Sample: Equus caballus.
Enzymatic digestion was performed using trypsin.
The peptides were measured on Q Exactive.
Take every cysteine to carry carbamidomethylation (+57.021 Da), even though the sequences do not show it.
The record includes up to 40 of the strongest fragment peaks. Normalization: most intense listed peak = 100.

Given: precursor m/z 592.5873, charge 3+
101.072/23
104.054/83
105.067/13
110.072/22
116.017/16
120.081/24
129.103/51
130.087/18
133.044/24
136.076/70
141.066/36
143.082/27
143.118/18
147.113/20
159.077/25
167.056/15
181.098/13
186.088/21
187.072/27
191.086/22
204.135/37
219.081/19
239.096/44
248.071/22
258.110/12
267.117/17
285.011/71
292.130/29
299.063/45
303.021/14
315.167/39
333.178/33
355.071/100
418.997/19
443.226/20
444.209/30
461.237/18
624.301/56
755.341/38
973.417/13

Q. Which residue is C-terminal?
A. Residue: lysine (K).

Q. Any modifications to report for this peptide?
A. No, none.

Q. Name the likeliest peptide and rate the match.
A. {"ADGQSCLASMMYQEGK": "near certain, 99%"}

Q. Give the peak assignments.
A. [(147.113, "y1+"), (204.135, "y2+"), (333.178, "y3+"), (461.237, "y4+"), (624.301, "y5+"), (755.341, "y6+"), (973.417, "y8+"), (187.072, "b2+"), (129.103, "y1-H2O+"), (130.087, "y1-NH3+"), (315.167, "y3-H2O+"), (443.226, "y4-H2O+"), (444.209, "y4-NH3+"), (159.077, "a2+"), (186.088, "internal GQ"), (191.086, "internal SM-CO"), (219.081, "internal SM"), (248.071, "internal SC"), (258.110, "internal QE"), (292.130, "internal YQ"), (101.072, "imm(Q)"), (104.054, "imm(M)"), (133.044, "imm(C(cam))"), (136.076, "imm(Y)")]

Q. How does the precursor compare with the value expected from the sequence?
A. Calc. m/z 592.5848, error +4.3 ppm.